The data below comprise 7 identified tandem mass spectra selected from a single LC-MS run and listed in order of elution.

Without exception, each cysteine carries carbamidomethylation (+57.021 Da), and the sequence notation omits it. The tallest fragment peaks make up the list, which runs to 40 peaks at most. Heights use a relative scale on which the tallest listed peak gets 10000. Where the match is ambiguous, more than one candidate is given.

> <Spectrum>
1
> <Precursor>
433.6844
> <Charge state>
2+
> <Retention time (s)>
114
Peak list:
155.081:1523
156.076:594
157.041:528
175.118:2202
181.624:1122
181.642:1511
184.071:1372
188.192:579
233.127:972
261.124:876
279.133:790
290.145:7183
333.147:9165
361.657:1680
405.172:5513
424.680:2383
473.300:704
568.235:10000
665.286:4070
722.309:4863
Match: GSGPYDDR
Match confidence: 99%
Chemical formula: C35H51N11O15; Taxon: Saccharomyces cerevisiae
Fragment ions: y1 (175.118); y2 (290.145); y3 (405.172); y4 (568.235); y5 (665.286); y5(2+) (333.147); y6 (722.309); y6(2+) (361.657); b3-H2O (184.071); precursor-H2O(2+) (424.680); int GP (155.081); int PY-CO (233.127); int PY (261.124)

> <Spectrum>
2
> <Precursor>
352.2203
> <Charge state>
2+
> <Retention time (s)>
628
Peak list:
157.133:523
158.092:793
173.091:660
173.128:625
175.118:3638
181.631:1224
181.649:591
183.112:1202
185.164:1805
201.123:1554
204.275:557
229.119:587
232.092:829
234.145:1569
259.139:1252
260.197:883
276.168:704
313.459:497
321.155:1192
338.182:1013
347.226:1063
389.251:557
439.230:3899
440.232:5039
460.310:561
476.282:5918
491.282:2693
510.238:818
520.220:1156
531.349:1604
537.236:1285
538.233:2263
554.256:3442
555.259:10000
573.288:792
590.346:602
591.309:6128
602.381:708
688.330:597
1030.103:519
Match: TAALISK
Match confidence: 90%
Chemical formula: C31H58N8O10; Taxon: Saccharomyces cerevisiae
Fragment ions: y2 (234.145); y3 (347.226); y4 (460.310); y5 (531.349); y6 (602.381); b2 (173.091)

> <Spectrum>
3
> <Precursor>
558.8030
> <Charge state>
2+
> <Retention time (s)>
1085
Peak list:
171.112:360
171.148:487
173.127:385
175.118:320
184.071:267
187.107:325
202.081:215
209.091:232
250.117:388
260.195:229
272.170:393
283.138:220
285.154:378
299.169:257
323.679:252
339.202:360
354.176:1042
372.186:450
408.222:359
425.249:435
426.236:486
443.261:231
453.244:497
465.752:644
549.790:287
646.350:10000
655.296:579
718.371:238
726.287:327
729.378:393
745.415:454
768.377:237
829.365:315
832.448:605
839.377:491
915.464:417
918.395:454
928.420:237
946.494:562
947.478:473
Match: GLNSVPSSTVR
Match confidence: 99%
Chemical formula: C46H81N15O17; Taxon: Saccharomyces cerevisiae
Fragment ions: y1 (175.118); y6 (646.350); y6(2+) (323.679); y7 (745.415); y8 (832.448); y9 (946.494); b2 (171.112); b3 (285.154); b4 (372.186); b4-H2O (354.176); b5-H2O (453.244); precursor-H2O(2+) (549.790); int NS-H2O (184.071); int SV (187.107); int NS (202.081)

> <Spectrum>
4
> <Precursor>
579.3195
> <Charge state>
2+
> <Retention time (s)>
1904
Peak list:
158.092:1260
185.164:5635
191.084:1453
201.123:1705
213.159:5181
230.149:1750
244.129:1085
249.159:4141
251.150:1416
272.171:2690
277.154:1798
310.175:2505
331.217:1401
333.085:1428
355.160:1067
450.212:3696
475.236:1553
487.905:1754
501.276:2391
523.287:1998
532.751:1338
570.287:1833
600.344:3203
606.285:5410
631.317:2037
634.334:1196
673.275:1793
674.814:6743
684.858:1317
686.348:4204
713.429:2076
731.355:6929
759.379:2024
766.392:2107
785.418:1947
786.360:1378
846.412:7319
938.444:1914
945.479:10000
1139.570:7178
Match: LVVSQEMVPR
Match confidence: 99%
Chemical formula: C50H88N14O15S; Taxon: Saccharomyces cerevisiae
Fragment ions: y2 (272.171); y5 (631.317); y6 (759.379); y7 (846.412); y8 (945.479); b2 (213.159); y1-NH3 (158.092); a2 (185.164)

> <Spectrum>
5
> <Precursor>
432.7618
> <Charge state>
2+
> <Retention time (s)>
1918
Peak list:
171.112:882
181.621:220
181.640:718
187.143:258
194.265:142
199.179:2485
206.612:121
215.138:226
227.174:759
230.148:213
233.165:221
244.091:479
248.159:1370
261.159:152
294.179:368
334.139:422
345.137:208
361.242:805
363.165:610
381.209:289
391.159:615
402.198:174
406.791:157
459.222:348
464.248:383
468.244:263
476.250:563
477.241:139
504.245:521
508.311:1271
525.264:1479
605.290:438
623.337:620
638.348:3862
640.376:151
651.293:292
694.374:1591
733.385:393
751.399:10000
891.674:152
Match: ILLGSSFK
Match confidence: 99%
Chemical formula: C41H69N9O11; Taxon: Saccharomyces cerevisiae
Fragment ions: y2 (294.179); y3 (381.209); y4 (468.244); y5 (525.264); y6 (638.348); b2 (227.174); a2 (199.179)

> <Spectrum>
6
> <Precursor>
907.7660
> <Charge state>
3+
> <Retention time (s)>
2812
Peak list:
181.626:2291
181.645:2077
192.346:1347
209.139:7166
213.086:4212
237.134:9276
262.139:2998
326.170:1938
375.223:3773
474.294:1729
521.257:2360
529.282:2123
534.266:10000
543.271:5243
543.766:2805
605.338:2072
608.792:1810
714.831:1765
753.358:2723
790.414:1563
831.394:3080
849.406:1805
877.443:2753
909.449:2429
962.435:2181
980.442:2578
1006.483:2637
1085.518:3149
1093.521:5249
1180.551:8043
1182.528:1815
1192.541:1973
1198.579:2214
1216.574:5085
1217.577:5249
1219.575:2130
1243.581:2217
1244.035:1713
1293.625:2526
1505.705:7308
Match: HVPLHDLDGTMPDLSSESGQMVIDK
Match confidence: 99%
Chemical formula: C115H185N31O41S2; Taxon: Saccharomyces cerevisiae
Fragment ions: y2 (262.139); y3 (375.223); y4 (474.294); y5 (605.338); y7 (790.414); y8 (877.443); y9 (1006.483); y10 (1093.521); y11 (1180.551); y12 (1293.625); y14 (1505.705); y14(2+) (753.358); b2 (237.134); b10(2+) (543.271); b11 (1216.574); b11(2+) (608.792); b13(2+) (714.831); b8-H2O (909.449); b10-H2O(2+) (534.266); b16-H2O(2+) (849.406); a2 (209.139); int PD (213.086); int PDL (326.170); b11 iso1 (1217.577)

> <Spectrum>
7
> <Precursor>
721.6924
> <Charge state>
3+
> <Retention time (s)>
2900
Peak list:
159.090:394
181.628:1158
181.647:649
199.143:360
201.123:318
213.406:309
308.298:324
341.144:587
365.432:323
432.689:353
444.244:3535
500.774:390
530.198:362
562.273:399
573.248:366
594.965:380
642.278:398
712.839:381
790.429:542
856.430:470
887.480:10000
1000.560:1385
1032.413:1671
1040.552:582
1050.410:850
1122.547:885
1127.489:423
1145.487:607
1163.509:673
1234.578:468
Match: EGESLGSSSESLLPENISTVK
Match confidence: 90%
Chemical formula: C90H151N23O38; Taxon: Saccharomyces cerevisiae
Fragment ions: y7 (790.429); y8 (887.480); y8(2+) (444.244); y9 (1000.560); b6 (573.248); b11 (1050.410); b12 (1163.509); b7-H2O (642.278); b11-H2O (1032.413); b12-H2O (1145.487); int SL (201.123); int PEN (341.144)

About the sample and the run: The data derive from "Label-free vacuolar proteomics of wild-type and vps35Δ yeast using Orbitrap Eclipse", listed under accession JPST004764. Biological source: Saccharomyces cerevisiae. The sample: strain: BY4741; material: isolated vacuoles; genotype: vps35 deletion; time: stationary phase. For digestion, trypsin was used. Fragment spectra were generated by HCD and measured on Orbitrap Eclipse.